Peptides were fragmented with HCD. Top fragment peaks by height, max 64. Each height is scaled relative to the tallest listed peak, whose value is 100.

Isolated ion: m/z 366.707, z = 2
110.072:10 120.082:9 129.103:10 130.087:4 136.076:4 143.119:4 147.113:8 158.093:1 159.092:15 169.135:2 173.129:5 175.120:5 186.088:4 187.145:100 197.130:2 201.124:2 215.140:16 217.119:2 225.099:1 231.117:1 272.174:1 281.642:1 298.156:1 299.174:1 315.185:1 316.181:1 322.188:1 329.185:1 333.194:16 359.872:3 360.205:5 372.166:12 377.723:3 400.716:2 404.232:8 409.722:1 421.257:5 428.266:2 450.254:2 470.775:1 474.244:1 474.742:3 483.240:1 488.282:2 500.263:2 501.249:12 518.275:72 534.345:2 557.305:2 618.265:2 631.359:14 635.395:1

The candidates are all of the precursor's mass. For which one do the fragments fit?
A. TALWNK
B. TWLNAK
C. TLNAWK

C, i.e. TLNAWK. b and y ion matches: 3 for A, 3 for B and 8 for C.

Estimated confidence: near certain
Fragment matches:
129.103 → y1-18
130.087 → y1-17
147.113 → y1
158.093 → internal NA-28
159.092 → Imm-W
186.088 → internal NA
187.145 → a2
197.130 → b2-18
215.140 → b2
299.174 → internal LNA
315.185 → y2-18
316.181 → y5(2+)
329.185 → b3
333.194 → y2
372.166 → internal NAW
404.232 → y3
500.263 → y4-18
501.249 → y4-17
518.275 → y4
631.359 → y5